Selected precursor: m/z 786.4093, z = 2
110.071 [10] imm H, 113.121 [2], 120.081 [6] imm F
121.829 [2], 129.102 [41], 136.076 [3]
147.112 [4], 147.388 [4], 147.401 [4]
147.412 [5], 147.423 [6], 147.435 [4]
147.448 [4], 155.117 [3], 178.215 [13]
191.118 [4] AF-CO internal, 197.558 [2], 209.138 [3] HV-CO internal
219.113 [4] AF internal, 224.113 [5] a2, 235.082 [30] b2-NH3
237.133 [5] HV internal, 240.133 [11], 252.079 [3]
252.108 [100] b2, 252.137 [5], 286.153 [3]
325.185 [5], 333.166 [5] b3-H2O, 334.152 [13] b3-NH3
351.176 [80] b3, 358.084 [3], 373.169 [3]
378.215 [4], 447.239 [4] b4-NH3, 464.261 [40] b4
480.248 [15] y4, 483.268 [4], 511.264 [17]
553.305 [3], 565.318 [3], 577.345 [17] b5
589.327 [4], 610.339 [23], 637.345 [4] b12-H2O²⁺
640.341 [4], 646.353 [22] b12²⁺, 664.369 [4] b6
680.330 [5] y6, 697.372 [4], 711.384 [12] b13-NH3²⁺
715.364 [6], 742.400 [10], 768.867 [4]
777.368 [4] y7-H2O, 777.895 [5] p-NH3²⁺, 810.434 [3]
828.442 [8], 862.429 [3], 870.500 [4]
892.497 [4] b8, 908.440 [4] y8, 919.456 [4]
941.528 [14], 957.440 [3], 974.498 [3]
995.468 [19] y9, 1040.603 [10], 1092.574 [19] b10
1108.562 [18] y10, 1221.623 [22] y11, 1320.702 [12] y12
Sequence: NHVIISIDAEKAFD
Confidence: very high
Modifications: none; Chemical formula: C70H110N18O23; Explained intensity: 65%; Peptide ends: one end was not made by the enzyme; Order not fixed by the main ion series: N1-H2, I7-D8, A9-E10, K11-A12, F13-D14

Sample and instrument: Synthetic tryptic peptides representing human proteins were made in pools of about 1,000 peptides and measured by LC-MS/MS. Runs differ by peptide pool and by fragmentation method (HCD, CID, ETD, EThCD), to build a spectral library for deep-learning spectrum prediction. Sample conditions: run type: standard; material: synthetic tryptic peptide pool. MS2 spectra: HCD, acquired on Orbitrap Fusion ETD. Sample: chemically synthesised peptides.